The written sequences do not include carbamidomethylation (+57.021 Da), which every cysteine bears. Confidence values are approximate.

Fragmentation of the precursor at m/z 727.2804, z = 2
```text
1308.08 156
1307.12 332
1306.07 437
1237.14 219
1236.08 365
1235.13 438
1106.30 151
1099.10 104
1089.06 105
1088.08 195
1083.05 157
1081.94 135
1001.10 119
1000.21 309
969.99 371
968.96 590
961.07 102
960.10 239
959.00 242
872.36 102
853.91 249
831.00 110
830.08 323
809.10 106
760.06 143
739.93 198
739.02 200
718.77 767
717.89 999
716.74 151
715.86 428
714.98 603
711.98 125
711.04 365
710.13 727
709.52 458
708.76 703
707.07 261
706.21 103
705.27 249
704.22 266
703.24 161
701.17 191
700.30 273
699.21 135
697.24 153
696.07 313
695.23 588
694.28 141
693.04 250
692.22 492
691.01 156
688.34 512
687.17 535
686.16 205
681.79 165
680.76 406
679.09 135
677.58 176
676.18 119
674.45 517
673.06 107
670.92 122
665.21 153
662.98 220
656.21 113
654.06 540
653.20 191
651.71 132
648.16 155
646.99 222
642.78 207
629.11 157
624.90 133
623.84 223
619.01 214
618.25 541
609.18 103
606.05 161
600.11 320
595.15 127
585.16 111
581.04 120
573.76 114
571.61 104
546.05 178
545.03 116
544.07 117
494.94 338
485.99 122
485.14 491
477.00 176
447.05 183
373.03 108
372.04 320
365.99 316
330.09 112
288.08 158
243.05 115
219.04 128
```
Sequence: IEEIDDDEEM(ox)AE
Probability correct: 0.99
Competing matches: none
Theoretical neutral mass: 1452.5450 Da
Precursor error: +0.9 ppm
Share of listed intensity explained: 27%
Cleavages seen: 9 of 11
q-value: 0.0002
Observed mass: 1452.546 Da
Residues whose order the peaks leave open: I1-E3
Peak assignments:
365.99,y3
494.94,y4
623.84,y5
739.02,y6
853.91,y7
968.96,y8
1081.94,y9
600.11,b5
714.98,b6
830.08,b7
959.00,b8
1088.08,b9
1235.13,b10
1306.07,b11
717.89,precursor-H2O++
831.00,b7 13C
969.99,y8 13C
1089.06,b9 13C
1236.08,b10 13C
1307.12,b11 13C

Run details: The sample was digested using trypsin. The fragmentation method was CID. Fragment tolerance: 0.5 m/z.